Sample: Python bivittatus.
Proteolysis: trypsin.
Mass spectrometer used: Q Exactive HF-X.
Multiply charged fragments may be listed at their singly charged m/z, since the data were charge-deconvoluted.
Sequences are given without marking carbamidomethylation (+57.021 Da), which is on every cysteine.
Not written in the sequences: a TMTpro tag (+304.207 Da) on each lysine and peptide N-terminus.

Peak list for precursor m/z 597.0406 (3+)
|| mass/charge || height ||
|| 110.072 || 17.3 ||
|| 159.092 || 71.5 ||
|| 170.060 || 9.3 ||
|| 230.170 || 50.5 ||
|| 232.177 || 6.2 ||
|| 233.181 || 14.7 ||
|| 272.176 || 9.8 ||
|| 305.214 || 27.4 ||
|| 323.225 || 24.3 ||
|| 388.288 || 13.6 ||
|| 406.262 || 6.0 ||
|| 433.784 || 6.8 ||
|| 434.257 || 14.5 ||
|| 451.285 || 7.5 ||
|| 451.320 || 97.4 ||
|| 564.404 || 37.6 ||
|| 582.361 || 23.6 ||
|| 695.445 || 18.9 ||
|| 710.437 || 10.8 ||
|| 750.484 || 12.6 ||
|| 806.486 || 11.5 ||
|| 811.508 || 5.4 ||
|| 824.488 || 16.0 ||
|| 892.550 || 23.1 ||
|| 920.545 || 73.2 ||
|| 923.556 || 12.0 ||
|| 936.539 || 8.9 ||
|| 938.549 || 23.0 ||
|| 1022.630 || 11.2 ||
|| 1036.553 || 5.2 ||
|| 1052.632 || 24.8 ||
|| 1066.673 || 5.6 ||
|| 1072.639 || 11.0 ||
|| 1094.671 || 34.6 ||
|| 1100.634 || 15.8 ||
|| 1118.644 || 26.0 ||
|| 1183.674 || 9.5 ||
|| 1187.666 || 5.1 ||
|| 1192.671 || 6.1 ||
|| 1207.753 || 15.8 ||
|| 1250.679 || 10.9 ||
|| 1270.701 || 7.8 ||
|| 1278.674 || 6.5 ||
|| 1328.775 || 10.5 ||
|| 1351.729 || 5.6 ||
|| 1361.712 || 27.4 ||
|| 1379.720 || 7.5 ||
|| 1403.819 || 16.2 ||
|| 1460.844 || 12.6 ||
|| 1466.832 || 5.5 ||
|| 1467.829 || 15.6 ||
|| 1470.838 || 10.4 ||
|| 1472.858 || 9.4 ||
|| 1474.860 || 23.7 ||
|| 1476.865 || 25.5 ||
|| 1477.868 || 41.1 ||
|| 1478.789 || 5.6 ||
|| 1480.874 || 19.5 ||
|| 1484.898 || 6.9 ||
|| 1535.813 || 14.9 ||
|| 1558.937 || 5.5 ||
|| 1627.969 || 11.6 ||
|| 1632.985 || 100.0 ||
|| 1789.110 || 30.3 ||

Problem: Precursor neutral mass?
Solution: 1788.100 Da, found by subtracting 1.00728 from the m/z and multiplying the difference by 3.

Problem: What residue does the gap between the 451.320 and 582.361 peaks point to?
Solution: The residue mass of methionine (M) is 131.040, which matches the gap of 131.041.

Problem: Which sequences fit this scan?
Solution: EKVEIMK
Certainty: 0.99

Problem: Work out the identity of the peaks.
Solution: 305.214 intact tag, 406.262 a1, 433.784 b2++, 434.257 b1, 451.320 y1, 582.361 y2, 695.445 y3, 824.488 y4, 923.556 y5, 1066.673 a4, 1094.671 b4, 1207.753 b5, 1789.110 p

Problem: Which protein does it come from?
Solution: Acylphosphatase (LOC103054974, A0A9F2QZ69), residues 56 to 62.

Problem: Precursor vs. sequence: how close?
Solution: The expected m/z is 597.0406, making the error -0.1 ppm.

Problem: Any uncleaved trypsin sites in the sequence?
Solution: 1; cleavage was missed after K2.

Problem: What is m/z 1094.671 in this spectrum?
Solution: At m/z 1094.671: b4, corresponding to the first 4 residues (EKVE), charge 1+.